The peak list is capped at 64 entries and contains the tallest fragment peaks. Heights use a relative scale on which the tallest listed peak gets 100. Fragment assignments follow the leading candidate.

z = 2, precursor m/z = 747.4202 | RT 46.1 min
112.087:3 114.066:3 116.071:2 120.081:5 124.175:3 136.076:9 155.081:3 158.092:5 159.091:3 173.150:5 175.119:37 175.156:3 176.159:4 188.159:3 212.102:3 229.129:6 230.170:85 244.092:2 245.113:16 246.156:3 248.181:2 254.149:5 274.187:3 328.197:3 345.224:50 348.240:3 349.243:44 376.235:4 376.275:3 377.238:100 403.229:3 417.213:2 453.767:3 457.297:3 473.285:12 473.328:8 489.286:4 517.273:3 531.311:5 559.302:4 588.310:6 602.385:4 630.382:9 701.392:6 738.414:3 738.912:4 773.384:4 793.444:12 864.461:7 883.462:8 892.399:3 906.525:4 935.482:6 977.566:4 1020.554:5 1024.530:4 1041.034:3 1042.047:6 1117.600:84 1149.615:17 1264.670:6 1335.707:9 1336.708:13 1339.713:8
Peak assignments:
y1 175.119
y2 246.156
y3 345.224
y5 517.273
y6 588.310
y7 701.392
y8 864.461
y10 1020.554
y11 1117.600
y11^2 559.302
b1 377.238
b3 531.311
b4 630.382
b5 793.444
b6 906.525
b7 977.566
b9 1149.615
y1-17 158.092
y2-17 229.129
y3-17 328.197
a1 349.243
a4 602.385
parent-18^2 738.414
parent-17^2 738.912
PG internal 155.081
AGD internal 244.092
PGV internal 254.149
PGVY internal 417.213
imm. R-17 112.087
imm. F 120.081
imm. Y 136.076
intact tag 230.170
Assignment: [TMT6plex]-FPGVYLAGDVAR, 99%
Elemental formula: C67[13C]4H109N16[15N]O18 | Mass error: +1.2 ppm | Backbone bonds with an ion: 10 of 11 | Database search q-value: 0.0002 | Organism: Oceanidesulfovibrio marinus | Observed mass: 1492.826 Da | Stretches of unproven order: G8-D9

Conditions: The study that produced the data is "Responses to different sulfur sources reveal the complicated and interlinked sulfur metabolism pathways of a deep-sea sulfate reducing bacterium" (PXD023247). Source species: Oceanidesulfovibrio marinus. The sample: run type: fraction series; strain: CS1; material: cells. Protease for the digest: trypsin. Instrument: Q Exactive Plus (fragmentation by HCD).